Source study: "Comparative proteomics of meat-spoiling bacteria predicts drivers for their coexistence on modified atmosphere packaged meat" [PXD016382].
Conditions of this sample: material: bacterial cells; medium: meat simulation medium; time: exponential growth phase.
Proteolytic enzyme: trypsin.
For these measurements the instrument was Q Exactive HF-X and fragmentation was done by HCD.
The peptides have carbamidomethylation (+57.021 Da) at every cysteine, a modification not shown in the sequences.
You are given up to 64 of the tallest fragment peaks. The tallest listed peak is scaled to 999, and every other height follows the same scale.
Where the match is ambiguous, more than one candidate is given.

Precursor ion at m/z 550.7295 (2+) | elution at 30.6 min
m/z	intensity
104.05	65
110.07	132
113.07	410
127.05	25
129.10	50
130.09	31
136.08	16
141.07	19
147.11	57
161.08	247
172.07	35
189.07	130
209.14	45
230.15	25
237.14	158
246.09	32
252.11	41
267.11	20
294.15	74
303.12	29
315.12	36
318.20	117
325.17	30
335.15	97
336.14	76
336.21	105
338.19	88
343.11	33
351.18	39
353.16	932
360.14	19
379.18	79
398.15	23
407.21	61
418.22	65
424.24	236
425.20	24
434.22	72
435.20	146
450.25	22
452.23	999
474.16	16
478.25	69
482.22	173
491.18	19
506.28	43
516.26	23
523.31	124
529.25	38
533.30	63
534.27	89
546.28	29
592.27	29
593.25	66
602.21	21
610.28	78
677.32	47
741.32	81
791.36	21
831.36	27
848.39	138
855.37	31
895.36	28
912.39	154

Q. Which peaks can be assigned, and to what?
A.
y_1: 147.11
y_2: 294.15
y_3: 425.20
y_4: 482.22
y_5: 610.28
y_6: 741.32
y_7: 855.37
y_8: 912.39
b_2: 189.07
b_3: 246.09
b_4: 360.14
b_5: 491.18
y_1-18: 129.10
y_1-17: 130.09
y_2-64: 230.15
y_4-64: 418.22
y_5-64: 546.28
y_5-17: 593.25
y_6-64: 677.32
y_7-64: 791.36
y_8-64: 848.39
y_8-17: 895.36
b_4-17: 343.11
b_5-17: 474.16
b_6-17: 602.21
a_2: 161.08
int. MGN: 303.12
immonium M: 104.05

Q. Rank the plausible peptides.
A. {"GMGNMQGMM(ox)K": 0.95}

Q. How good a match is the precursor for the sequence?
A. Theoretical m/z = 550.7214, thus error = +14.7 ppm.